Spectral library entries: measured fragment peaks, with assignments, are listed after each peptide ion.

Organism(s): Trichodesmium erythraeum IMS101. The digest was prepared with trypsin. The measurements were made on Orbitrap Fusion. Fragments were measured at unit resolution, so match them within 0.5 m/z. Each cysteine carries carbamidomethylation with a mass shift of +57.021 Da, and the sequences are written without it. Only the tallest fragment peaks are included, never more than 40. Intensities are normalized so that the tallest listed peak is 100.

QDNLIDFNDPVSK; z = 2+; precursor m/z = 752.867
```
* 129.07 24 = y1-H2O
* 175.06 28
* 234.14 34 = y2
* 341.07 32 = b3-NH3
* 358.08 25 = b3
* 409.05 31
* 430.24 28 = y4
* 437.23 26
* 454.09 32 = b4-NH3
* 471.26 32 = b4
* 492.15 28
* 494.41 25
* 498.50 25
* 517.09 34
* 518.86 25
* 521.02 36
* 541.74 29
* 545.18 30 = y5
* 547.34 26
* 550.19 33
* 564.15 24
* 569.11 31
* 575.07 62
* 578.27 30
* 588.57 45
* 604.65 31
* 609.28 34
* 651.41 33
* 662.54 100
* 673.61 31
* 678.00 33
* 703.05 40
* 741.80 61
* 743.19 31
* 743.78 30 = prec-H2O^2+
* 773.39 31
* 810.09 26
* 887.03 33
* 921.37 36 = y8
* 922.34 32
```
Conf.: near certain, 99%

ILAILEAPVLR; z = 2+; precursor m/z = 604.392
```
* 199.22 44 = a2
* 200.10 23
* 201.13 23
* 215.15 19
* 227.12 51 = b2
* 276.16 22
* 298.20 42 = b3
* 299.19 29
* 311.21 18
* 328.16 18
* 339.18 18
* 375.22 19
* 484.26 18 = y4
* 503.33 18
* 509.22 36
* 555.36 56 = y5
* 574.30 100
* 575.26 33
* 596.24 17
* 608.31 21
* 673.33 69
* 674.36 16
* 677.30 39
* 678.31 16
* 684.40 52 = y6
* 695.32 33
* 776.41 24
* 777.37 20
* 786.41 24
* 794.39 57
* 795.40 29
* 797.45 83 = y7
* 798.44 36 = y7 isotope
* 901.48 38
* 902.44 22
* 910.52 31 = y8
* 981.56 61 = y9
* 982.56 37 = y9 isotope
* 1008.50 61
* 1009.51 33
```
Conf.: near certain, 99%

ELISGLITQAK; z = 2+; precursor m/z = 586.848
```
* 136.10 14
* 147.13 11 = y1
* 157.14 15
* 175.12 43
* 185.11 13
* 197.14 22
* 201.10 14 = y2-NH3
* 213.04 13
* 215.12 98 = a2
* 216.16 12
* 218.15 14 = y2
* 225.08 12 = b2-H2O
* 243.09 48 = b2
* 258.09 13
* 310.19 12
* 328.18 12 = a3 or y3-H2O
* 329.11 18 = y3-NH3
* 343.21 14
* 346.19 14 = y3
* 389.12 12
* 447.22 60 = y4
* 448.26 12 = y4 isotope
* 454.22 12
* 464.26 13
* 472.22 13 = a5
* 560.27 40 = y5
* 561.31 17 = y5 isotope
* 584.29 12
* 599.36 37
* 600.27 27
* 673.41 13 = y6
* 730.40 56 = y7
* 731.39 20 = y7 isotope
* 795.44 28
* 796.45 13
* 801.32 18
* 817.44 100 = y8
* 818.40 47 = y8 isotope
* 930.48 35 = y9
* 931.52 17 = y9 isotope
```
Conf.: near certain, 99%